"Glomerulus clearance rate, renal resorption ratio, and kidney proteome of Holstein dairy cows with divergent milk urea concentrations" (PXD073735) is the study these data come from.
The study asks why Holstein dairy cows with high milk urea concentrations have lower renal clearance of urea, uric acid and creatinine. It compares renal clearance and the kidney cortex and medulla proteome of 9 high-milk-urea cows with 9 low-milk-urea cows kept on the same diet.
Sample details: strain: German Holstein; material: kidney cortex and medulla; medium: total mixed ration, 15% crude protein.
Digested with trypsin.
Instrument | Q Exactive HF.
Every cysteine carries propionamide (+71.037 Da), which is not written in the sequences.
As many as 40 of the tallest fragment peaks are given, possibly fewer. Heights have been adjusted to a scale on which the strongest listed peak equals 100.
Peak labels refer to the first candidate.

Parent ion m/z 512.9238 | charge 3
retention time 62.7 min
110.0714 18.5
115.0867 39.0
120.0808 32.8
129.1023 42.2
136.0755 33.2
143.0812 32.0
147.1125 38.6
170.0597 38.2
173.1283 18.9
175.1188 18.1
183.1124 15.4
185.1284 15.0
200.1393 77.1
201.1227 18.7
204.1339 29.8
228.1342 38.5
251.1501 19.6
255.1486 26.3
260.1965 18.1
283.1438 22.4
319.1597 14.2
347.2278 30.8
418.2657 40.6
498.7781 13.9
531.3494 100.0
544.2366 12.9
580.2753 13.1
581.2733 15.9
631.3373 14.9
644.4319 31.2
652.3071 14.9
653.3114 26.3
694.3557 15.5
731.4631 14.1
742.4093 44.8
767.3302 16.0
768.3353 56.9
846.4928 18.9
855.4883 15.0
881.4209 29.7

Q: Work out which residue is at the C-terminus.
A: Lysine (K).

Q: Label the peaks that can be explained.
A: y1-H2O 129.1023 | y1 147.1125 | a2 200.1393 | y4-NH3++ 201.1227 | b2 228.1342 | y2 260.1965 | y3 347.2278 | y4 418.2657 | y5 531.3494 | b5 544.2366 | y6 644.4319 | y7 731.4631 | y8 846.4928

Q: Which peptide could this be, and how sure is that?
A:
#1 NLNSDM[Oxidation]DSILASLK, very strong

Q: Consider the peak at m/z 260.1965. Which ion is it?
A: The annotation at m/z 260.1965 is y2, which stands for the last 2 residues (LK), charge 1+.

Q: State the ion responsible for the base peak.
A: It is y5 at m/z 531.3494: the last 5 residues (LASLK), charge 1+.

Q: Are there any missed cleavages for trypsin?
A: No.